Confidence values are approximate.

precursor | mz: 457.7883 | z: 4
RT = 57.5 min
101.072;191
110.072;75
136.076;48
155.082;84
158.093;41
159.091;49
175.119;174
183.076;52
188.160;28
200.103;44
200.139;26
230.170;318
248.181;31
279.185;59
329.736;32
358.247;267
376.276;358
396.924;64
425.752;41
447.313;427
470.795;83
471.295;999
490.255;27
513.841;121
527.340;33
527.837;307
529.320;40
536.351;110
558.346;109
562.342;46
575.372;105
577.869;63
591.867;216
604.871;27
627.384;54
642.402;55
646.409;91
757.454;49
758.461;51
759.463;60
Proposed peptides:
1) (+229.16)-AK(+229.16)GPELQAQAK(+229.16) (prob. 0.99)
Theoretical neutral mass: 1827.1187 Da; Mass error: +3.0 ppm; Backbone bonds with an ion: 8 of 10; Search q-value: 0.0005; From protein: Apolipoprotein A-II (APOA2, E2RAK7); Residues: 52-62; Organism: Canis lupus; Observed mass: 1827.124 Da
Interpreted peaks:
101.072	immonium Q
155.082	internal-GP
200.103	internal-QA
230.170	whole tag
329.736	b2++
358.247	b3++
376.276	y1
447.313	y2
471.295	b5++
527.837	b6++
558.346	y3-NH3
575.372	y3
591.867	b7++
627.384	b8++
646.409	y4

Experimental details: The sample derives from Canis lupus familiaris. Experimental condition: material: cerebrospinal fluid. Proteins were subjected to digestion with trypsin. Tandem mass spectra were obtained on Q Exactive Plus.